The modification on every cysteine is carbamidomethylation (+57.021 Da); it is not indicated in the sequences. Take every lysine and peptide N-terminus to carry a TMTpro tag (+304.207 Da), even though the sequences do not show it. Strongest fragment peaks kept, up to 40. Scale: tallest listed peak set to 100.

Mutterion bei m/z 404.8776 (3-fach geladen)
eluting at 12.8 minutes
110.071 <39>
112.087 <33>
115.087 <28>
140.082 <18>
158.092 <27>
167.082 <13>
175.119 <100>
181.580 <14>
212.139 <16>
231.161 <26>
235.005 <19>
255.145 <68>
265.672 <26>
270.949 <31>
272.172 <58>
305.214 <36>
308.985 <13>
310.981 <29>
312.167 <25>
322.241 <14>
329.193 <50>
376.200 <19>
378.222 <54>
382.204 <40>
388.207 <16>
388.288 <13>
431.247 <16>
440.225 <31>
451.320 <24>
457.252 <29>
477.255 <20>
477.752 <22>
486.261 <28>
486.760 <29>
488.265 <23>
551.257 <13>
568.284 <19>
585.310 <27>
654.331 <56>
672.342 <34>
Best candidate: RS(+79.97)QQGPR, near certain, 99%
Elemental formula: C40[13C]7H83N16[15N]2O17P
Error: +1.1 ppm
Bonds covered: 6 of 6
Source protein: Eukaryotic translation initiation factor 4 gamma 1 (EIF4G1, Q04637)
Position in protein: 703-709
Organism: Homo sapiens
Observed mass: 1211.611 Da
Explained peaks:
* 112.087 = Imm-R-NH3
* 158.092 = y1-NH3
* 175.119 = y1
* 231.161 = b1++
* 255.145 = y2-NH3
* 265.672 = b2-H3PO4++
* 272.172 = y2
* 305.214 = whole tag
* 312.167 = y3-NH3
* 329.193 = y3
* 440.225 = y4-NH3
* 457.252 = y4
* 568.284 = y5-NH3
* 585.310 = y5
* 654.331 = y6-H3PO4

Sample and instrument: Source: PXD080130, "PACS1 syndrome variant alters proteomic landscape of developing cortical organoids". Sample from Homo sapiens. Sample conditions: material: cortical organoids. Proteins were digested with trypsin. Acquired on Orbitrap Fusion Lumos with HCD.